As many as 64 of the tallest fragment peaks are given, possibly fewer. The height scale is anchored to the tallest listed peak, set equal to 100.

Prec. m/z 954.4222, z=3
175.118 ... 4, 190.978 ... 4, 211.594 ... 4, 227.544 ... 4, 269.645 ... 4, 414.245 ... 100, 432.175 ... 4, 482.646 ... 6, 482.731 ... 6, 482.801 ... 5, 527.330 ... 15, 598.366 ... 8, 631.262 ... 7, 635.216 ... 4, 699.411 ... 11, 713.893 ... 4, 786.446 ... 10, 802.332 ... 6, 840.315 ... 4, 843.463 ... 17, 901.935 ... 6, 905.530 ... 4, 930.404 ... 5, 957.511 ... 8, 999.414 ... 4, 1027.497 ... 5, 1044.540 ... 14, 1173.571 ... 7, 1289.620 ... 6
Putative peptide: AASSDQAGNQSGNAENADESNGSTAIPAAR (good)
Modified residues: none
Elemental formula: C110H177N39O51
Calculated mass: 2860.2456 Da
Mass error: -0.3 ppm
Explained intensity: 77%
Cleavages seen: 14 of 29
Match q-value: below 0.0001
Source protein: Rubredoxin (CLOSTASPAR_05409, C0D811)
Position in protein: 475-504
Species: [Clostridium] asparagiforme
Order not fixed by the main ion series: A1-D5, Q6-A7, G8-N9, S11-D18, P27-A29
Matched peaks: {"175.118": "y1", "414.245": "y4", "432.175": "b5", "527.330": "y5", "598.366": "y6", "631.262": "b7", "699.411": "y7", "786.446": "y8", "802.332": "b9", "843.463": "y9", "930.404": "b10", "957.511": "y10", "999.414": "b11-H2O", "1044.540": "y11", "1173.571": "y12"}

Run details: Sample details: material: cell lysate; treatment: vehicle (DMSO); time: 4 h. enzyme=trypsin. Note that the instrument was Orbitrap Fusion.